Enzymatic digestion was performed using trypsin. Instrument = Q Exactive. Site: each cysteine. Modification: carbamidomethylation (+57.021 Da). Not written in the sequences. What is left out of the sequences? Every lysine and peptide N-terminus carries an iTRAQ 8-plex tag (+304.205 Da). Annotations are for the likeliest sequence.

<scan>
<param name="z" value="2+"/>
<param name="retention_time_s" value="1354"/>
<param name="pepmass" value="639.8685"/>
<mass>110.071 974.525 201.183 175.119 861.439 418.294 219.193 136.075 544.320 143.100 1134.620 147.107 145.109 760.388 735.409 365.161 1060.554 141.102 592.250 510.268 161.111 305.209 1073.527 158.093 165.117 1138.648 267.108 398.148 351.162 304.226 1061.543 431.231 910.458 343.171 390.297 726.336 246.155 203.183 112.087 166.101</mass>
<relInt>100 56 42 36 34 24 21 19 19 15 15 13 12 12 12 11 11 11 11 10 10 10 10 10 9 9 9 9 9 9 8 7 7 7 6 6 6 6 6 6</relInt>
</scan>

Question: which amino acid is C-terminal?
The residue is arginine (R).

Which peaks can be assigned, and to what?
y1 +R at 175.119 | y2 +A at 246.155 | y4 +AN at 431.231 | y5 +L at 544.320 | y7 +SE at 760.388 | y8 +T at 861.439 | b1 +L at 418.294 | b4 +TSE at 735.409 | y1-NH3 at 158.093 | y3-NH3 at 343.171 | a1 at 390.297 | imm(R-NH3) at 112.087 | intact tag at 305.209

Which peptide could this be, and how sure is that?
{"LTSELANAR": 0.99}

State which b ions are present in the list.
b1 and b4.

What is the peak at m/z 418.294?
m/z 418.294 corresponds to b1, i.e. the first residue (L), charge 1+.